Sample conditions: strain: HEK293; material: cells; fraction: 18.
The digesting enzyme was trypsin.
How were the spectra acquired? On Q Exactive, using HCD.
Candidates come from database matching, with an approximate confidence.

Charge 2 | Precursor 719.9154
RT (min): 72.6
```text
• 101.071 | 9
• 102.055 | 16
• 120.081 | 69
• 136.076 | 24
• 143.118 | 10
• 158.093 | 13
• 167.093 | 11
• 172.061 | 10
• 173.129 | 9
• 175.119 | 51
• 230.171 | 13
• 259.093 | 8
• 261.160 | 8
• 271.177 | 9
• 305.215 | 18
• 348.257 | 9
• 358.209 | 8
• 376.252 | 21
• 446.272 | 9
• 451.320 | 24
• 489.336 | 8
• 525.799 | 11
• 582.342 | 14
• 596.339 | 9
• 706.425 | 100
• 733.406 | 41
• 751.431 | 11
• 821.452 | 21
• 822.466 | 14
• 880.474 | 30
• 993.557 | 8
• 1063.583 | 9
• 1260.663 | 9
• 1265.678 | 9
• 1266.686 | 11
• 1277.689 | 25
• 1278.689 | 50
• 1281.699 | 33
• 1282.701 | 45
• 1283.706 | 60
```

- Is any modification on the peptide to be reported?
  Yes, the peptide carries a TMTpro tag on the N-terminus.

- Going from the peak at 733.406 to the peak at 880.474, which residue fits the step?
  Measured gap 147.068 versus residue mass 147.068: a match to phenylalanine (F).

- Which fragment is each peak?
  Imm-E 102.055
Imm-F 120.081
y1-NH3 158.093
y1 175.119
int. FL 261.160
y2-NH3 271.177
whole tag 305.215
a1 348.257
y3-NH3 358.209
b1 376.252
y4 446.272
b2 489.336
y6 706.425
b4 733.406
y7 821.452
b5 880.474
b6 993.557
y9 1063.583

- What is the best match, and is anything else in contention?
  [TMTpro]-ALEDFLASLR
ID confidence: firm, 99%
Alternatives: none in contention

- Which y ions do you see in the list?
  y1, y4, y6, y7 and y9.

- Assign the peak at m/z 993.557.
  m/z 993.557 represents b6, namely the first 6 residues (ALEDFL), charge 1+.

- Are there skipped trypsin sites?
  Missed cleavages: none.